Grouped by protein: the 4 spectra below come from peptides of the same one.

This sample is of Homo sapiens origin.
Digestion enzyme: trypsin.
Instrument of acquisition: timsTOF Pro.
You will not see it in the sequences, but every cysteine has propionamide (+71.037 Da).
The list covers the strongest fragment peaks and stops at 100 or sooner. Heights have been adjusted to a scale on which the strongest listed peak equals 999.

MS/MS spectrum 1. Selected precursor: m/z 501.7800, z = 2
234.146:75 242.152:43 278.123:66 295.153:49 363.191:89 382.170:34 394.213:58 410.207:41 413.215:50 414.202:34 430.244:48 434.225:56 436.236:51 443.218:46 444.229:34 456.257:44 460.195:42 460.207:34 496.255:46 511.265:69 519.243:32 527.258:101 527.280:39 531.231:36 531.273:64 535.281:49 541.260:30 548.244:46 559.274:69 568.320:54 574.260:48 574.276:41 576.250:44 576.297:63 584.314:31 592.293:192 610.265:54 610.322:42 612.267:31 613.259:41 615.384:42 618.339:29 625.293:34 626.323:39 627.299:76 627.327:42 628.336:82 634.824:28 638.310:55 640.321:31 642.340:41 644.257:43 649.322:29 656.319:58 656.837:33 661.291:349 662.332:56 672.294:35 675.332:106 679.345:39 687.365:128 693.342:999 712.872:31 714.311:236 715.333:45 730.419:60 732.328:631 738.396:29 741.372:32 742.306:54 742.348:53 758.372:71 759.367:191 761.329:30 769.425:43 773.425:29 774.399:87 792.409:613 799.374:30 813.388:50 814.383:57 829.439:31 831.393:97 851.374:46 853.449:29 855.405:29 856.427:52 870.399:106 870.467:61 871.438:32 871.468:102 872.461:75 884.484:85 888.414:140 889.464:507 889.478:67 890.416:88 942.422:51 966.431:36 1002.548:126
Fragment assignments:
* 234.146 = y(2)
* 363.191 = y(3)
* 434.225 = y(4)
* 592.293 = y(6)
* 693.342 = y(7)
* 792.409 = y(8)
* 889.464 = y(9)
* 574.276 = y(6)-H2O
* 675.332 = y(7)-H2O
* 774.399 = y(8)-H2O
* 1002.548 = precursor
* 527.280 = int PVTGTA
Rank 1: LPVTGTAESK (secure, 99%)

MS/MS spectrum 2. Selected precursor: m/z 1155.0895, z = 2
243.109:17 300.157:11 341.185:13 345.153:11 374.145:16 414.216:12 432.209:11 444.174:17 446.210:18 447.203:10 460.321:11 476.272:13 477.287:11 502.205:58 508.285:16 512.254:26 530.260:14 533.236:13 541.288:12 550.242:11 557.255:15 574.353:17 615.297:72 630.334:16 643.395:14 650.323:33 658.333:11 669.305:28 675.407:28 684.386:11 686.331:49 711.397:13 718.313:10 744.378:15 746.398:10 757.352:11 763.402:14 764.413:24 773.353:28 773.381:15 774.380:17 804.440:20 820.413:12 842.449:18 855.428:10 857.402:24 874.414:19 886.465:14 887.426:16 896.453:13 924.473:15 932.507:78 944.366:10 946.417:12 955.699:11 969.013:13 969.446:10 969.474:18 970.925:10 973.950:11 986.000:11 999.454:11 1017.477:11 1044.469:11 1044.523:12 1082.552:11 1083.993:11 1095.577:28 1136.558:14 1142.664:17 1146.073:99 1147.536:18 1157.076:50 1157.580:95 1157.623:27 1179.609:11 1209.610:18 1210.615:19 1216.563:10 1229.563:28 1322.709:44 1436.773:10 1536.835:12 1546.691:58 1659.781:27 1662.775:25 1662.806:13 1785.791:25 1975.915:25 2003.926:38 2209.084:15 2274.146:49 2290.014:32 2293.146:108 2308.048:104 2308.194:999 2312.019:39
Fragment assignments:
* 460.321 = y(4)
* 574.353 = y(5)
* 675.407 = y(6)
* 804.440 = y(7)
* 932.507 = y(9)
* 1095.577 = y(10)
* 1209.610 = y(11)
* 1322.709 = y(12)
* 1536.835 = y(14)
* 243.109 = b(2)
* 374.145 = b(3)
* 502.205 = b(4)
* 615.297 = b(5)
* 686.331 = b(6)
* 773.353 = b(7)
* 874.414 = b(8)
* 669.305 = b(6)-NH3
* 969.474 = b(9)-H2O
* 1082.552 = b(10)-H2O
* 658.333 = a(6)
* 1146.073 = precursor-H2O²⁺
* 1210.615 = y(11) isotope
Rank 1: NQMQIASTLLNYGAETNIVTK (secure, 99%)

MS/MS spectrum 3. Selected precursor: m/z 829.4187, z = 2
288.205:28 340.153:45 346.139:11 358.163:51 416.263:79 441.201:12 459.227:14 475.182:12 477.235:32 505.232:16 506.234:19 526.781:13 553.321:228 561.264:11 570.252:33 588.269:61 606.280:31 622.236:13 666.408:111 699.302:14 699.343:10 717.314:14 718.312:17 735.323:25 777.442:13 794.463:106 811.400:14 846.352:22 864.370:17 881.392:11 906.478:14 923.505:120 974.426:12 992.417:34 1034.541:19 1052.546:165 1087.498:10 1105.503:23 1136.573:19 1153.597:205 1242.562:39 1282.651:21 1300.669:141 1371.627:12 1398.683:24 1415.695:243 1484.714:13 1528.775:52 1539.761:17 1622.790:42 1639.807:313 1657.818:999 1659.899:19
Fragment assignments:
* 288.205 = y(2)
* 416.263 = y(3)
* 553.321 = y(4)
* 666.408 = y(5)
* 794.463 = y(6)
* 923.505 = y(7)
* 1052.546 = y(8)
* 526.781 = y(8)²⁺
* 1153.597 = y(9)
* 1300.669 = y(10)
* 1415.695 = y(11)
* 1528.775 = y(12)
* 358.163 = b(3)
* 505.232 = b(4)
* 606.280 = b(5)
* 735.323 = b(6)
* 864.370 = b(7)
* 992.417 = b(8)
* 1105.503 = b(9)
* 1242.562 = b(10)
* 777.442 = y(6)-NH3
* 906.478 = y(7)-NH3
* 1034.541 = y(8)-H2O
* 1136.573 = y(9)-NH3
* 1282.651 = y(10)-H2O
* 1398.683 = y(11)-NH3
* 699.343 = y(11)-H2O²⁺
* 340.153 = b(3)-H2O
* 588.269 = b(5)-H2O
* 717.314 = b(6)-H2O
* 846.352 = b(7)-H2O
* 974.426 = b(8)-H2O
* 1087.498 = b(9)-H2O
* 477.235 = a(4)
* 1657.818 = precursor
Rank 1: ELDFTEEQIHQIR (secure, 99%)

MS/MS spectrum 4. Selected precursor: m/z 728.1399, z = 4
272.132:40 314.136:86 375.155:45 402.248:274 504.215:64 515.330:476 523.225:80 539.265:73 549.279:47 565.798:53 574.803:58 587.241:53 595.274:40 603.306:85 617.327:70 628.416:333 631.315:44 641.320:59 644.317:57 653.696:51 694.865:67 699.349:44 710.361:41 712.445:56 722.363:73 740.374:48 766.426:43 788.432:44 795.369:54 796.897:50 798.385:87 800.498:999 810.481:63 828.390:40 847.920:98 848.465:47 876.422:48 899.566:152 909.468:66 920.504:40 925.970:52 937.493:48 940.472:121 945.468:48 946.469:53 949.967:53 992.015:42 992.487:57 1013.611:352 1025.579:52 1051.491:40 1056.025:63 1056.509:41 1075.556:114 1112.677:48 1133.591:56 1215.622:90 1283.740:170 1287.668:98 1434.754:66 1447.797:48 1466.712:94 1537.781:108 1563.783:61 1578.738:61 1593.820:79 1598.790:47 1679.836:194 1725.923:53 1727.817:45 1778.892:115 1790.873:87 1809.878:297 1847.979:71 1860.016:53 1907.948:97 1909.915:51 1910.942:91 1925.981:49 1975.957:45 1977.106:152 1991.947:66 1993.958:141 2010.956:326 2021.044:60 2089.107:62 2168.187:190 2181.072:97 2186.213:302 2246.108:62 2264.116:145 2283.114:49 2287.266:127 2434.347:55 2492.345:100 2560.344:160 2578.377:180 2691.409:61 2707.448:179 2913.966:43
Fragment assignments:
* 402.248 = y(3)
* 515.330 = y(4)
* 628.416 = y(5)
* 800.498 = y(7)
* 899.566 = y(8)
* 1013.611 = y(9)
* 1112.677 = y(10)
* 1283.740 = y(12)
* 1725.923 = y(16)
* 2186.213 = y(20)
* 2287.266 = y(21)
* 2434.347 = y(22)
* 2578.377 = y(24)
* 2707.448 = y(25)
* 2010.956 = b(19)
* 2181.072 = b(21)
* 272.132 = y(2)-NH3
* 2168.187 = y(20)-H2O
* 314.136 = b(3)-H2O
* 1993.958 = b(19)-NH3
* 2264.116 = b(22)-H2O
Rank 1: TTESGFTPLHIAAHYGNVNVATLLLNR (secure, 99%)

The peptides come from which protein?
Ankyrin-2 (ANK2, Q01484).